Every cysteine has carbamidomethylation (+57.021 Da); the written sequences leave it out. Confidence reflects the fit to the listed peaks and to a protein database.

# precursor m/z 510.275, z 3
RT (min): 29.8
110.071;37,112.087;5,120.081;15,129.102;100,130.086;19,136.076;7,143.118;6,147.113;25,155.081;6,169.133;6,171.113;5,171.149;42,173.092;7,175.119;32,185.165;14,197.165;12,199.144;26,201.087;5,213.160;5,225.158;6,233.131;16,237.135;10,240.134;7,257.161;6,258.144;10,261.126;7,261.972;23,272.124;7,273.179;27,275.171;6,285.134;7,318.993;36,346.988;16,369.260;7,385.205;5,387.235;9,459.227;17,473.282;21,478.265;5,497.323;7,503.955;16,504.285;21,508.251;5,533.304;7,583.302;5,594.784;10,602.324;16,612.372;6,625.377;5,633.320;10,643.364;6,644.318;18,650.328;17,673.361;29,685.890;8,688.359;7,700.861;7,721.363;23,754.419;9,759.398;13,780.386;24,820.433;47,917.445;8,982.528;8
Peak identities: {"y1 +K": 147.113, "y2 +Q": 275.171, "y6": 633.320, "y7 +F": 780.386, "y8 +H": 917.445, "y8 2+": 459.227, "y11 2+ +GDV": 594.784, "y12 2+ +V": 644.318, "y13 2+ +L": 700.861, "b6": 612.372, "y1-H2O": 129.102, "y1-NH3": 130.086, "y2-H2O": 257.161, "y2-NH3": 258.144, "b2-NH3": 225.158, "b11-H2O 2+": 583.302, "int VGD": 272.124, "int LVGD": 385.205, "Imm-H": 110.071, "Imm-F": 120.081}
Peptide call: KLVGDVHFESAAQK - high
Modified residues: none
Calculated mass: 1527.8045 Da
Explained intensity: 36%
Protein: Bifunctional protein FolD (folD, Q2RIB4)
Position in protein: 238-251
Precursor neutral mass: 1527.803 Da

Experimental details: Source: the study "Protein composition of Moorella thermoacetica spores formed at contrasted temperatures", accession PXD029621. Organism(s): Moorella thermoacetica ATCC 39073. Recorded for this sample: strain: ATCC 39073; material: spores; treatment: sporulation at 55 °C; medium: meat liver agar; extract: total spore protein extract. The digestion used trypsin. Instrument and fragmentation method: Exactive Plus, HCD.